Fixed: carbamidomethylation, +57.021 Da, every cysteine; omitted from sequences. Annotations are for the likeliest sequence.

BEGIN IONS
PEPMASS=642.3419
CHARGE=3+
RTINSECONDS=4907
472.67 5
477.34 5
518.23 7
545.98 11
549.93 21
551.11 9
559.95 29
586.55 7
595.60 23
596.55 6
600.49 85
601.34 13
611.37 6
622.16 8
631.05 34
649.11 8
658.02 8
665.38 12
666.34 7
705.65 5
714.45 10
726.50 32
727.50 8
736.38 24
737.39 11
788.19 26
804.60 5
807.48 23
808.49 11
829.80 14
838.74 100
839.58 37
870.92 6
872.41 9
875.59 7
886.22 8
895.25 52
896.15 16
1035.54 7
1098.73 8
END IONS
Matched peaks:
838.74: y15++
600.49: y11++
895.25: y16++
631.05: b12++
726.50: b6+
559.95: b10++
788.19: y14++
736.38: y6+
595.60: b11++
807.48: y7+
549.93: y10++
665.38: y5+
737.39: y6+ M+1
808.49: y7+ M+1
714.45: y13++
1098.73: y10+
727.50: b6+ M+1
658.02: y12++
586.55: b11-H2O++
518.23: y4+
666.34: y5+ M+1
611.37: b5+
870.92: b16++
472.67: y8++
Putative peptide: K(+8.01)ITFLDTPGHAAFTTMR(+10.01), 99%
Monoisotopic mass: 1923.9996 Da | Precursor mass error: +2.2 ppm | Precursor neutral mass: 1924.004 Da | Order not fixed by the main ion series: P8-G9, T14-M16

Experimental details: The sample was prepared from Staphylococcus aureus subsp. aureus str. Newman. Protein cleavage by trypsin. Note that fragmentation was by CID. MS2 resolution: low (0.5 m/z tolerance).